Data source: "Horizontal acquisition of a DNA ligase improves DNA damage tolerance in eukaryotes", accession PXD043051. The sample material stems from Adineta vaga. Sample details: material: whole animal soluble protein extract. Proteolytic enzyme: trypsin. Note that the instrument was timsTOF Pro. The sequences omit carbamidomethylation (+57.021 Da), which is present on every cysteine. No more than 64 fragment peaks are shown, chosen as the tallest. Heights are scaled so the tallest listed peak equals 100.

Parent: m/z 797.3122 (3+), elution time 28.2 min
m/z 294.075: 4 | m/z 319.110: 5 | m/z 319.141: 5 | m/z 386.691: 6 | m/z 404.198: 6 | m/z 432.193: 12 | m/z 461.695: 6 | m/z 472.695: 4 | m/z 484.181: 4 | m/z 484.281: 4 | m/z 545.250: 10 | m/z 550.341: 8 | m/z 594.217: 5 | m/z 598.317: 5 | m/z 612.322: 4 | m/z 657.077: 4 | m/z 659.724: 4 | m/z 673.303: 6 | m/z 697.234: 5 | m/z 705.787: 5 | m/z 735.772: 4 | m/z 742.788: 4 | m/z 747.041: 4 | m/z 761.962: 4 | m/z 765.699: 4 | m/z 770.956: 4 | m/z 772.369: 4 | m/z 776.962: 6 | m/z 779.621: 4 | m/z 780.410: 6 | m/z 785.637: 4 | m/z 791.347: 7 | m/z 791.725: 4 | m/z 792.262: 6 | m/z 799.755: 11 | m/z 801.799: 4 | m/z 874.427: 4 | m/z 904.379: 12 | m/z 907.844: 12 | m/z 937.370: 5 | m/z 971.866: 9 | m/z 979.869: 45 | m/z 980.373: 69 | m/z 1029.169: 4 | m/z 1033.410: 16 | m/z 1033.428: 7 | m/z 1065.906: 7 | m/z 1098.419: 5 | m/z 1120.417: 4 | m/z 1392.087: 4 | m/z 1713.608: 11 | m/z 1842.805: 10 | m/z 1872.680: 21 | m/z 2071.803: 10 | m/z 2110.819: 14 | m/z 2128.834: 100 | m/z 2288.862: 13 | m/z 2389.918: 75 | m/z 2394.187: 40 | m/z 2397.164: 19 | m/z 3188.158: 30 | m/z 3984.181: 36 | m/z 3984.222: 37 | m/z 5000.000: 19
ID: TCGLSGTLCCCSECAQTCHK (almost certain)
Modified residues: only the fixed ones | Chemical formula: C89H148N30O35S6 | Share of listed intensity explained: 52% | Cleavages seen: 10 of 19 | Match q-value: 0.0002
What each peak is:
- b3, 319.110
- a4, 404.198
- b4, 432.193
- y4, 545.250
- y5, 673.303
- b8-H2O, 772.369
- y12-NH3^2, 792.262
- y7, 904.379
- y14^2, 907.844
- y16^2, 979.869
- y16^2 13C, 980.373
- y8, 1033.410
- y13, 1713.608
- y17, 2071.803
- y18-H2O, 2110.819
- y18, 2128.834
- y19, 2288.862
- prec, 2389.918